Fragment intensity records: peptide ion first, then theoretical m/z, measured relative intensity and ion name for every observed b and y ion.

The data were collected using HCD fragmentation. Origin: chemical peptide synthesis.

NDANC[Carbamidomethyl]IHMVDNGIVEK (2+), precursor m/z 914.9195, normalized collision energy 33
147.113 / 65 "y(1)"
230.077 / 76 "b(2)"
276.155 / 67 "y(2)"
301.114 / 97 "b(3)"
375.224 / 84 "y(3)"
415.157 / 34 "b(4)"
488.308 / 9 "y(4)"
545.329 / 16 "y(5)"
571.287 / 13 "y(10)++"
575.188 / 41 "b(5)"
585.737 / 4 "b(10)++"
659.372 / 44 "y(6)"
671.269 / 26 "b(12)++"
688.272 / 12 "b(6)"
764.866 / 10 "y(13)++"
774.399 / 31 "y(7)"
800.385 / 14 "y(14)++"
825.331 / 56 "b(7)"
873.468 / 40 "y(8)"
956.371 / 41 "b(8)"
1004.508 / 50 "y(9)"
1055.440 / 36 "b(9)"
1141.567 / 100 "y(10)"
1170.467 / 20 "b(10)"
1254.651 / 18 "y(11)"
1284.510 / 7 "b(11)"
1341.531 / 70 "b(12)"
1414.682 / 8 "y(12)"
1454.615 / 39 "b(13)"
1528.725 / 9 "y(13)"
1553.683 / 13 "b(14)"
1682.726 / 6 "b(15)"

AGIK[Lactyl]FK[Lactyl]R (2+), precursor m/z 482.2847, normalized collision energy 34
129.066 / 6 "b(2)"
175.119 / 54 "y(1)"
242.150 / 6 "b(3)"
361.713 / 16 "y(4)++"
375.235 / 16 "y(2)"
418.255 / 4 "y(5)++"
442.266 / 3 "b(4)"
522.303 / 68 "y(3)"
722.420 / 100 "y(4)"
835.504 / 14 "y(5)"
892.525 / 13 "y(6)"

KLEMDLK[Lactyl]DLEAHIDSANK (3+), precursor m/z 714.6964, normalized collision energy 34
131.081 / 11 "y(2)++"
147.113 / 36 "y(1)"
242.186 / 15 "b(2)"
261.156 / 29 "y(2)"
332.193 / 8 "y(3)"
371.229 / 19 "b(3)"
392.701 / 23 "y(7)++"
419.225 / 30 "y(4)"
428.220 / 12 "y(8)++"
492.741 / 8 "y(9)++"
502.269 / 9 "b(4)"
523.265 / 5 "b(8)++"
534.252 / 33 "y(5)"
549.283 / 13 "y(10)++"
617.296 / 14 "b(5)"
644.329 / 6 "b(10)++"
647.336 / 38 "y(6)"
706.854 / 19 "y(12)++"
730.380 / 20 "b(6)"
748.377 / 17 "b(12)++"
763.396 / 10 "y(13)++"
784.395 / 50 "y(7)"
820.910 / 7 "y(14)++"
855.432 / 38 "y(8)"
862.432 / 17 "b(14)++"
886.430 / 14 "y(15)++"
905.948 / 4 "b(15)++"
930.496 / 15 "b(7)"
950.951 / 8 "y(16)++"
984.474 / 27 "y(9)"
998.488 / 32 "b(17)++"
1007.494 / 11 "y(17)++"
1045.523 / 100 "b(8)"
1097.559 / 30 "y(10)"
1158.608 / 10 "b(9)"
1212.585 / 37 "y(11)"
1287.650 / 11 "b(10)"
1358.687 / 22 "b(11)"
1412.702 / 20 "y(12)"
1525.786 / 6 "y(13)"

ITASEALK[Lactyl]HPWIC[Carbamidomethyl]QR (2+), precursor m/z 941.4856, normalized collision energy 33
175.119 / 63 "y(1)"
215.139 / 33 "b(2)"
303.178 / 27 "y(2)"
502.251 / 21 "b(5)"
573.288 / 100 "b(6)"
686.372 / 27 "b(7)"
886.488 / 23 "b(8)"
1023.547 / 43 "b(9)"
1419.763 / 29 "b(12)"

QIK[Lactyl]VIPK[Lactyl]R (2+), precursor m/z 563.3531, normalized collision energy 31
175.119 / 19 "y(1)"
242.150 / 15 "b(2)"
293.190 / 1 "y(4)++"
375.235 / 2 "y(2)"
376.239 / 1 "b(6)++"
442.266 / 10 "b(3)"
442.782 / 6 "y(6)++"
472.288 / 100 "y(3)"
499.324 / 2 "y(7)++"
541.334 / 4 "b(4)"
585.372 / 71 "y(4)"
654.419 / 1 "b(5)"
684.440 / 88 "y(5)"
884.556 / 75 "y(6)"
951.587 / 1 "b(7)"
997.640 / 1 "y(7)"

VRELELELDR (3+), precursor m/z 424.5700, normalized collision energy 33
175.119 / 62 "y(1)"
193.113 / 1 "b(3)++"
202.119 / 1 "y(3)++"
256.177 / 8 "b(2)"
290.146 / 27 "y(2)"
314.177 / 2 "b(5)++"
385.219 / 30 "b(3)"
403.230 / 70 "y(3)"
498.303 / 33 "b(4)"
532.273 / 63 "y(4)"
627.346 / 100 "b(5)"
645.357 / 25 "y(5)"
740.430 / 14 "b(6)"
774.399 / 1 "y(6)"
869.473 / 6 "b(7)"

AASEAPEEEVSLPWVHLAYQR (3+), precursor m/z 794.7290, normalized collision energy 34
143.081 / 12 "b(2)"
175.119 / 9 "y(1)"
230.114 / 7 "b(3)"
303.178 / 3 "y(2)"
359.156 / 13 "b(4)"
394.214 / 4 "y(6)++"
430.193 / 5 "b(5)"
466.241 / 6 "y(3)"
536.788 / 1 "y(8)++"
537.278 / 15 "y(4)"
585.314 / 21 "y(9)++"
641.856 / 2 "y(10)++"
650.362 / 11 "y(5)"
656.289 / 1 "b(7)"
685.372 / 3 "y(11)++"
734.907 / 4 "y(12)++"
787.421 / 28 "y(6)"
799.428 / 2 "y(13)++"
863.949 / 4 "y(14)++"
886.489 / 12 "y(7)"
928.471 / 2 "y(15)++"
958.973 / 1 "b(18)++"
976.997 / 11 "y(16)++"
1012.515 / 3 "y(17)++"
1072.569 / 6 "y(8)"
1169.621 / 100 "y(9)"
1282.705 / 11 "y(10)"
1369.738 / 25 "y(11)"
1468.806 / 7 "y(12)"
1597.849 / 3 "y(13)"
1726.891 / 2 "y(14)"